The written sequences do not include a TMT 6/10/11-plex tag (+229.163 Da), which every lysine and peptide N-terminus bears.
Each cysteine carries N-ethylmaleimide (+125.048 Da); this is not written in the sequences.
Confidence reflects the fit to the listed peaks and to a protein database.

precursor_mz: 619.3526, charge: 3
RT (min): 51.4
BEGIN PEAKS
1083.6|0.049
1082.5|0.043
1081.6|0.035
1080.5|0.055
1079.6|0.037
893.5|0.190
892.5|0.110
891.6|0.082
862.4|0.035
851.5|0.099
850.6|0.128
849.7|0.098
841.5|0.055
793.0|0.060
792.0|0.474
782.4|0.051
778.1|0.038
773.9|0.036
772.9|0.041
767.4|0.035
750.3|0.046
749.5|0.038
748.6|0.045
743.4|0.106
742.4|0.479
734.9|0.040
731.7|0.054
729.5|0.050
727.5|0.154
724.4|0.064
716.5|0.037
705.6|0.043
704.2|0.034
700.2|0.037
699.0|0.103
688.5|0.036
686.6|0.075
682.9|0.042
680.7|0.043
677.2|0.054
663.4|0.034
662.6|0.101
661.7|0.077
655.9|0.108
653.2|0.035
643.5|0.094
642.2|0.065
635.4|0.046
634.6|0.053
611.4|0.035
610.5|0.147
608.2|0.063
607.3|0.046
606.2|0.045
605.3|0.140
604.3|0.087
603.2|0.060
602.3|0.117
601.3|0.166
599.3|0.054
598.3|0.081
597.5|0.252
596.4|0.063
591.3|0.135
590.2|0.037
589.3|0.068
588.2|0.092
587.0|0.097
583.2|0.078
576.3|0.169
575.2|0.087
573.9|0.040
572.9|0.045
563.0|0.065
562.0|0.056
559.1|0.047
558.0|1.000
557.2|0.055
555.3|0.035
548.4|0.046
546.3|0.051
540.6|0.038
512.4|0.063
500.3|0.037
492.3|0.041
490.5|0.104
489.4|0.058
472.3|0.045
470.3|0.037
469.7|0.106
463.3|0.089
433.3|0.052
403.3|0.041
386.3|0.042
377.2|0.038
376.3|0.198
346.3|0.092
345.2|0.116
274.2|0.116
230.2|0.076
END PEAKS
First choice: KALCDPLEEVR
Estimated confidence: 0.99
Mods: only the fixed ones
Formula: C76[13C]8H140N18[15N]2O24S
Intensity explained: 29%
Cleavages seen: 3 of 10
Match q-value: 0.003
Protein's organism: Mus musculus
Neutral mass: 1855.036 Da
Peaks accounted for: {"274.2": "y2", "403.3": "y3", "558.0": "b5 2+", "597.5": "b6-H2O 2+", "727.5": "b8 2+", "742.4": "y6", "743.4": "y6 M+1", "792.0": "b9 2+"}

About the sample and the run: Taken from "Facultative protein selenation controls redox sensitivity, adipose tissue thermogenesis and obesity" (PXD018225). The sample analysed here came from Mus musculus. The study developed a mass spectrometric method to detect selenium incorporated into proteins in place of sulfur, focusing on thermogenic adipose tissue in mice. It examined facultative selenocysteine incorporation at cysteine sites such as UCP1 C253 and the effect of dietary selenium supplementation. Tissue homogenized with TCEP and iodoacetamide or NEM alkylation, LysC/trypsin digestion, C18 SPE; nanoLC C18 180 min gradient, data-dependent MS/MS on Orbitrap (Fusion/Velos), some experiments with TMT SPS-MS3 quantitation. The enzyme used for digestion was trypsin. Instrument = LTQ Orbitrap Velos; fragmentation = CID. Expect fragment mass errors of up to 0.5 m/z.